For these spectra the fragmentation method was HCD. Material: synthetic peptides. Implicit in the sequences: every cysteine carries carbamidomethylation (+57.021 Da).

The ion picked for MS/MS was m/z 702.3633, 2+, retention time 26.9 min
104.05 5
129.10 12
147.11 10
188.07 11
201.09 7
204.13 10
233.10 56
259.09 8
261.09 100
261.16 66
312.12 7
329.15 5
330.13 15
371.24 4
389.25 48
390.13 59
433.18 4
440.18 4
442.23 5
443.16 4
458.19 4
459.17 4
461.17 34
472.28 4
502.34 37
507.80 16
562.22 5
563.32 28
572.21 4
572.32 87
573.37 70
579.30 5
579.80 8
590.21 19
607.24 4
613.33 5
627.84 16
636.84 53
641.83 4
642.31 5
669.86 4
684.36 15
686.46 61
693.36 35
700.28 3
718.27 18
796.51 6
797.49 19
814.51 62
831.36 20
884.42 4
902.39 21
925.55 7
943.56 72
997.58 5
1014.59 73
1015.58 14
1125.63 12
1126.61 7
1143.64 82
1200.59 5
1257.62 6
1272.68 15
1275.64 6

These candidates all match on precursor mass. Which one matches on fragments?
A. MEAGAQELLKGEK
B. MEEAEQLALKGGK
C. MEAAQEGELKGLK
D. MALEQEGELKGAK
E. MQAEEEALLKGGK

B (MEEAEQLALKGGK).

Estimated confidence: 0.99
Ions assigned:
261.09  b2
572.32  y11^2
1143.64  y11
1014.59  y10
943.56  y9
573.37  y6
261.16  y3
814.51  y8
686.46  y7
390.13  b3
233.10  a2
636.84  y12^2
389.25  y4
502.34  y5
693.36  parent-H2O^2
461.17  b4
563.32  y11-H2O^2
902.39  b8
831.36  b7
797.49  y8-NH3
590.21  b5
718.27  b6
627.84  y12-H2O^2
507.80  y10^2
330.13  int. EEA
1272.68  y12
129.10  y1-H2O
1125.63  y11-H2O
204.13  y2
147.11  y1
259.09  int. EE
925.55  y9-H2O
312.12  int. EEA-H2O
1126.61  y11-NH3
201.09  int. EA
1257.62  b12
1200.59  b11
104.05  immonium M
562.22  a5
329.15  int. AEQ
442.23  int. AEQL
472.28  y9^2
443.16  b4-H2O
459.17  int. EEAE
433.18  a4
371.24  y4-H2O
458.19  int. EAEQ